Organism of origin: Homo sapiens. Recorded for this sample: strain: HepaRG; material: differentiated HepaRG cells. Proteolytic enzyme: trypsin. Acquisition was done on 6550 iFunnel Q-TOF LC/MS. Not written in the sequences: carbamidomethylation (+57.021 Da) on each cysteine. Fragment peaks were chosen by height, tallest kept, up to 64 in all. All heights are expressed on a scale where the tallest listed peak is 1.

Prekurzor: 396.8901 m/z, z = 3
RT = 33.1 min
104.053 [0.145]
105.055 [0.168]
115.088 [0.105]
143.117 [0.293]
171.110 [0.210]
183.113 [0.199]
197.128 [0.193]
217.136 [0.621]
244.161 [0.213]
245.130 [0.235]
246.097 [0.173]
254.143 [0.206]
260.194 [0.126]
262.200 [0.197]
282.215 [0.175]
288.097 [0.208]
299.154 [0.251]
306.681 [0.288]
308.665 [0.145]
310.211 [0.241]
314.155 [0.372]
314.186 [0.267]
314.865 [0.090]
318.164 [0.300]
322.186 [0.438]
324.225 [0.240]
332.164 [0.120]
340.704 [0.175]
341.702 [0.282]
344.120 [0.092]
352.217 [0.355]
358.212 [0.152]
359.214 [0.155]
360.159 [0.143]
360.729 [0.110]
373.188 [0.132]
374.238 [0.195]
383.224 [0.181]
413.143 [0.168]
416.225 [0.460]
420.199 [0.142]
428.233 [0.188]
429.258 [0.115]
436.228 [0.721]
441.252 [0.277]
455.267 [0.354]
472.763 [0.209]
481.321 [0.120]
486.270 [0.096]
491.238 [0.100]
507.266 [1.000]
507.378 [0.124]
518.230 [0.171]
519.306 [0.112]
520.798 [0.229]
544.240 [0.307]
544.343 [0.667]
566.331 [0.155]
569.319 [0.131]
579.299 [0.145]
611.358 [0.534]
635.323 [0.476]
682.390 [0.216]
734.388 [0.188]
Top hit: MILPVGAANFR
Conf.: very high, 99%
Mods: none
Error: -0.0 ppm
Share of listed intensity explained: 45%
Bonds covered: 8 of 10
From protein: Alpha-enolase (ENO1, P06733)
Taxon: Homo sapiens
Termini: one end was not made by the enzyme
Order not fixed by the main ion series: M1-I2, F10-R11
Assigned peaks:
mz,ion
322.19,y2
436.23,y3
507.27,y4
635.32,y6
318.16,y6(2+)
734.39,y7
416.23,y8(2+)
472.76,y9(2+)
245.13,b2
358.21,b3
455.27,b4
611.36,b6
682.39,b7
520.80,y10-NH3(2+)
217.14,a2
197.13,int PV
310.21,int LPV
324.23,int ILP
104.05,immonium M